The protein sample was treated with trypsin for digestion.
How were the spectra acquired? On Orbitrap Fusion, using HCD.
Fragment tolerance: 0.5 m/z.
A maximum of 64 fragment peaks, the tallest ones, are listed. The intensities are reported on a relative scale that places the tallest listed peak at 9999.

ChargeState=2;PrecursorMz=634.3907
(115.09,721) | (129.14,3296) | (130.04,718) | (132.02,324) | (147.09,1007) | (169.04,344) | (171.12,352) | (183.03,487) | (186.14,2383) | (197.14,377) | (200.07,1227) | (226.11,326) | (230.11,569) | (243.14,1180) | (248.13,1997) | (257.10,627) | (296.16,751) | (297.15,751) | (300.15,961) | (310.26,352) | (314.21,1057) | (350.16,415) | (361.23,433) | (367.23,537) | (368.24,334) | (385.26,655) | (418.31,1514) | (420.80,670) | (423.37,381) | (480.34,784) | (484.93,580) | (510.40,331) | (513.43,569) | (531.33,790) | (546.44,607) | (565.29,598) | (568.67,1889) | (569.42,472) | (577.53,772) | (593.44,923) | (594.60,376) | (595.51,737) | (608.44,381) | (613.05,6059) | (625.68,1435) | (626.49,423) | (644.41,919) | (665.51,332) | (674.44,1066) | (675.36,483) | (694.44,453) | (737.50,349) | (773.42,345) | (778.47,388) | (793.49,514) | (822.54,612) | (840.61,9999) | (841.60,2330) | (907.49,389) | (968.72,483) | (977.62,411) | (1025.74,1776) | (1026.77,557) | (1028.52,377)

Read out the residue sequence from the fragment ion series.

Precursor m/z 634.3907, charge 2+, neutral mass 1266.767 Da.

y series, reading in from the C-terminus, initial value water plus a proton (19.018):
y1 147.09: +128.07 = K/Q
y2 248.13: +101.04 = T
y3 361.23: +113.10 = L/I
y4 418.31: +57.08 = G
y5 531.33: +113.02 = L/I
y6 644.41: +113.08 = L/I
y8 840.61: +196.20 = a gap that may be P + V (this step gives no order)
y9 968.72: +128.11 = K/Q
y10 1025.74: +57.02 = G
Step from the final y ion to the whole peptide (MH+): 242.03 = a gap that may be E + L/I, or K/Q + N (this step gives no order)

b ladder, starting at 1.007 for a proton, read from the N-terminus:
b(n) 115.09: +114.08 = perhaps N, or G + G
b(n) 243.14: +128.05 = K/Q
b(n) 300.15: +57.01 = G
b(n) 737.50: +437.35 = a gap of unknown composition
b(n) 907.49: +169.99 = a gap that may be A + V, or G + L/I (this step gives no order)
Last b ion to whole peptide (MH+, less water): 342.27 = a gap that may be R + W (this step gives no order)

Reading, N- to C-terminus: [114.08](K/Q)G(K/Q)[196.20]LLGLT(K/Q) (unresolved stretches are given as masses). Any L could be I.

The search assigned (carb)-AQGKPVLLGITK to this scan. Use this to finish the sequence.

The gap of 114.08 is (carb)-A, calculated 114.043.
The gap of 196.20 is PV, calculated 196.121.
Whole peptide: calculated 1266.766 Da, measured 1266.767.

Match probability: 0.85
Peak labels: 115.09 [b1], 129.14 [y1-H2O], 147.09 [y1], 226.11 [b2-NH3], 230.11 [y2-H2O], 243.14 [b2], 248.13 [y2], 300.15 [b3], 361.23 [y3], 418.31 [y4], 420.80 [y8 2+], 484.93 [y9 2+], 531.33 [y5], 568.67 [y11-H2O 2+], 577.53 [y11 2+], 625.68 [precursor-H2O 2+], 644.41 [y6], 737.50 [b7], 840.61 [y8], 841.60 [y8 isotope], 907.49 [b9], 968.72 [y9], 1025.74 [y10], 1026.77 [y10 isotope]